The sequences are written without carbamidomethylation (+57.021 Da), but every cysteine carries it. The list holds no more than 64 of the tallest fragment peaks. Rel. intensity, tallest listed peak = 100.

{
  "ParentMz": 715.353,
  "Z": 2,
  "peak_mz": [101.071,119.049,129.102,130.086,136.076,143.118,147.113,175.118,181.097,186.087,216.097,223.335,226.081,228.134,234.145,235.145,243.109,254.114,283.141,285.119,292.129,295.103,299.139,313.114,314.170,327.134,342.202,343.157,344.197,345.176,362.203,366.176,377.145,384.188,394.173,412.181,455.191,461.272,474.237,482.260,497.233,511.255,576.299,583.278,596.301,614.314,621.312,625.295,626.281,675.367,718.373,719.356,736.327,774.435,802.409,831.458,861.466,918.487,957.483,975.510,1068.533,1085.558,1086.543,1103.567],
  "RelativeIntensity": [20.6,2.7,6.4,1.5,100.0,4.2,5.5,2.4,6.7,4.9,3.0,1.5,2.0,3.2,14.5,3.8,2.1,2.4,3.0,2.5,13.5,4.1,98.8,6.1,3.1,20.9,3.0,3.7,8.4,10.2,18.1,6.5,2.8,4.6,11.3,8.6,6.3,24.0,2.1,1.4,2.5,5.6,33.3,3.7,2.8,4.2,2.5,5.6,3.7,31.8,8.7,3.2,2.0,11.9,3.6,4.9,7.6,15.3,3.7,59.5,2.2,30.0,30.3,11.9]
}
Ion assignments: {"136.076": "imm(Y)", "299.139": "a2", "975.510": "y10", "576.299": "y5", "675.367": "y6", "1086.543": "y11-NH3", "1085.558": "y11-H2O", "461.272": "y4", "327.134": "b2", "101.071": "imm(Q)", "362.203": "y3", "918.487": "y9", "234.145": "y2", "292.129": "YQ internal", "774.435": "y7", "1103.567": "y11", "345.176": "y3-NH3", "861.466": "y8", "129.102": "y1-H2O", "455.191": "b3", "147.113": "y1", "186.087": "QG internal", "228.134": "VQ internal", "314.170": "VVD internal", "216.097": "QS internal", "243.109": "QGG internal", "130.086": "y1-NH3"}
Leading candidate: YYQGGSVVDVQSK - 99%
Molecular formula: C63H96N16O22; Theoretical neutral mass: 1428.6885 Da; Intensity explained: 79%; Backbone bonds with an ion: 11 of 12; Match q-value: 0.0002; From protein: Saccharopine dehydrogenase [NADP(+), L-glutamate-forming] (BJF96_g1439, A0A2J8FL64); Position in protein: 189-201; Species: Verticillium dahliae; Neutral mass: 1428.691 Da; Residues the ladder does not order: none

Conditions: The sample was sourced from Verticillium dahliae JR2. Mycelia grown 2 days in simulated xylem medium in light; GFP-trap pull-down; chloroform-methanol extraction; trypsin digestion with RapiGest; StageTip cleanup; LC-MS/MS on Q Exactive HF (HCD); MaxQuant/Perseus label-free analysis. Recorded for this sample: strain: JR2; material: mycelium; medium: simulated xylem medium; time: 2 days; extract: GFP pull-down eluate. Digested with trypsin. Data acquired on Q Exactive HF. Note that fragments of known charge are reported as if singly charged.